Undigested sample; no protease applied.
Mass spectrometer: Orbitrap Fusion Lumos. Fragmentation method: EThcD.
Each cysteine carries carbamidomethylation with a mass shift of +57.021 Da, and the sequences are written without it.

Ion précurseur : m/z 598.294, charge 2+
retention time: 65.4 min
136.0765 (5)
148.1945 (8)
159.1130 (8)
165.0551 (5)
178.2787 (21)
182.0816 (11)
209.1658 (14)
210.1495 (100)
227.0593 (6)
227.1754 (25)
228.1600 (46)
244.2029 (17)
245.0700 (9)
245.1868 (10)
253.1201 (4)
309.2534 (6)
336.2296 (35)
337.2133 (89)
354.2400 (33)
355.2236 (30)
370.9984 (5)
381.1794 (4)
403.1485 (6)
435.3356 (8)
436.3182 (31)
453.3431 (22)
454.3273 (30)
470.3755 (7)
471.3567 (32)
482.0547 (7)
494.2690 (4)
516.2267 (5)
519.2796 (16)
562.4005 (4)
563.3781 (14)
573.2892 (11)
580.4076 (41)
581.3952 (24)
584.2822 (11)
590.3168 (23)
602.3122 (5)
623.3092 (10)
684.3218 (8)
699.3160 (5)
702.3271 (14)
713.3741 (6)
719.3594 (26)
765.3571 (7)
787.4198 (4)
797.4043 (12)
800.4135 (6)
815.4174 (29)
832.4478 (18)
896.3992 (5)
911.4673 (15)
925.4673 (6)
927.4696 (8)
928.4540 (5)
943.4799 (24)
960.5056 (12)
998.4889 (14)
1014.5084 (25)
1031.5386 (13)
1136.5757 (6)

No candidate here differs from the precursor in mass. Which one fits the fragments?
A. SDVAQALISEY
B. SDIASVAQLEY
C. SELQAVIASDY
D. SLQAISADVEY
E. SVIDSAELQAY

E fits best.

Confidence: 0.99
Fragment assignments: y1 +Y = 182.0816 | y2 +A = 253.1201 | y3 +Q = 381.1794 | y4 +L = 494.2690 | y5 +E = 623.3092 | y8 +DSA = 896.3992 | z7 = 765.3571 | b6 = 573.2892 | b7 +E = 702.3271 | b8 +L = 815.4174 | b9 +Q = 943.4799 | b10 +A = 1014.5084 | c5 = 519.2796 | c6 +A = 590.3168 | c7 +E = 719.3594 | c8 +L = 832.4478 | c9 +Q = 960.5056 | c10 +A = 1031.5386 | b7-H2O = 684.3218 | b8-H2O = 797.4043 | b9-H2O = 925.4673 | a2 = 159.1130 | a8 = 787.4198 | internal-DSAE = 403.1485 | Y immonium = 136.0765